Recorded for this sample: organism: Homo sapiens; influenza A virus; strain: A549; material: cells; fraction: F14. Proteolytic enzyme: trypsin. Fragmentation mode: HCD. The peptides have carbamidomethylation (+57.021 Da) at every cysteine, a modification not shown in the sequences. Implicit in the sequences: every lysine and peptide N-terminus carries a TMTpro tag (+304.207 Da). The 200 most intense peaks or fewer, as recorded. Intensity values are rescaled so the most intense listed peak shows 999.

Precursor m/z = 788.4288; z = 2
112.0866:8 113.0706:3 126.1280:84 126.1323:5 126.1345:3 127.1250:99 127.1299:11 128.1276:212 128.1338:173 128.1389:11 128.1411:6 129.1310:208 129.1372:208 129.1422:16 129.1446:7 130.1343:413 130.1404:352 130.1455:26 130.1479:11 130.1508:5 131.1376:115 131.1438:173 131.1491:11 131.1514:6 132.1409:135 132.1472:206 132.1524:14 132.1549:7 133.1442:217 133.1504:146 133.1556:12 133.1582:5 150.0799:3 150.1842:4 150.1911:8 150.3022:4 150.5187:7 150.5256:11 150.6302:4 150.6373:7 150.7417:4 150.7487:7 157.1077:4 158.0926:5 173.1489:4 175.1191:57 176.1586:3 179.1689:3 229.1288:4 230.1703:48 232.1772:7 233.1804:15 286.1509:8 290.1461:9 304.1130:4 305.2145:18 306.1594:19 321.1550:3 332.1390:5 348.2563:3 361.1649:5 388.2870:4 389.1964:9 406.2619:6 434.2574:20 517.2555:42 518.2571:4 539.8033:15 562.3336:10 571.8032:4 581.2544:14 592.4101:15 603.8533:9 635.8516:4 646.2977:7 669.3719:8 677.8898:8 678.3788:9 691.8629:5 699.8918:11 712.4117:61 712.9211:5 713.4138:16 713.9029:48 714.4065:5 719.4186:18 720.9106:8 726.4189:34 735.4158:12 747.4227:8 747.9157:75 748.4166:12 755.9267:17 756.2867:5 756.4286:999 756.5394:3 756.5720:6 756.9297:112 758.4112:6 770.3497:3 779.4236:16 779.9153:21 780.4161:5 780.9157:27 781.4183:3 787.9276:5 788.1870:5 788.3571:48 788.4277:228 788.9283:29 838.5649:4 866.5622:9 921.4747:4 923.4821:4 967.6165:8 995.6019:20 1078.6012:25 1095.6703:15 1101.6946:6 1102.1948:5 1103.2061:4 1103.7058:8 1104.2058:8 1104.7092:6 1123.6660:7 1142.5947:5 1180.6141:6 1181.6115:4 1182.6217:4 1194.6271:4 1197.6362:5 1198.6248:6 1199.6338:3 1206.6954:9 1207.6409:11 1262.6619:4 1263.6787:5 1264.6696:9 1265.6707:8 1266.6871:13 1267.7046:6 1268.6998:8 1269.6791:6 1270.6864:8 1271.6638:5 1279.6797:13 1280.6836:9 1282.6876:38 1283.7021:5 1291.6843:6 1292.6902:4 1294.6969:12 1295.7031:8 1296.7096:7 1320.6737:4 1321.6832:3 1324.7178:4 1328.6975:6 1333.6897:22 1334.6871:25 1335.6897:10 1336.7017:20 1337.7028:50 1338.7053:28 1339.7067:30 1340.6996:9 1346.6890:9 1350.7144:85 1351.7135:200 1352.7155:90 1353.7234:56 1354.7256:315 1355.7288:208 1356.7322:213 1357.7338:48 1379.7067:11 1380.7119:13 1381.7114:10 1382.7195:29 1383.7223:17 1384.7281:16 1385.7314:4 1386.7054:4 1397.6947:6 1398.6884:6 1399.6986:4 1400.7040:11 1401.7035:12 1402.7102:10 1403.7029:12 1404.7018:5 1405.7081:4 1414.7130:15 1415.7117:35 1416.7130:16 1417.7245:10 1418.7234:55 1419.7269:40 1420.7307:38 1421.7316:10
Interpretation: EKEQM[+15.9949]MR (85%)
Molecular formula: C53[13C]14H116N14[15N]4O20S2 | Matched intensity: 63% | Bond coverage: 6 of 6 | Protein: Ezrin (EZR, P15311) | Location: 336-342
Ion assignments:
ion	m/z
Imm-R-NH3	112.0866
reporter ion	126.1280
reporter ion	126.1323
reporter ion	126.1345
reporter ion	127.1250
reporter ion	127.1299
reporter ion	128.1276
reporter ion	128.1338
reporter ion	128.1389
reporter ion	128.1411
reporter ion	129.1310
reporter ion	129.1372
reporter ion	129.1422
reporter ion	129.1446
reporter ion	130.1343
reporter ion	130.1404
reporter ion	130.1455
reporter ion	130.1479
reporter ion	131.1376
reporter ion	131.1438
reporter ion	131.1491
reporter ion	131.1514
reporter ion	132.1409
reporter ion	132.1472
reporter ion	132.1524
reporter ion	132.1549
reporter ion	133.1442
reporter ion	133.1504
reporter ion	133.1556
y1-H2O	157.1077
y1-NH3	158.0926
y1	175.1191
tag ion	305.2145
y2	306.1594
y3-CH4SO	389.1964
a1	406.2619
b1	434.2574
y4-CH4SO	517.2555
y4-CH4SO M+1	518.2571
y6-CH4SO++	539.8033
b4++	562.3336
y6++	571.8032
y4	581.2544
b5++	635.8516
y5-CH4SO	646.2977
parent-CH4SO++	756.4286
parent-CH4SO++ M+1	756.9297
parent-H2O++	779.4236
parent-NH3++	779.9153
parent-NH3++ M+1	780.4161
parent++	788.4277
parent++ M+1	788.9283
a2	838.5649
b2	866.5622
a3	967.6165
b3	995.6019
y6-CH4SO	1078.6012
a4	1095.6703
b4	1123.6660
y6	1142.5947
b5-CH4SO	1206.6954
b5	1270.6864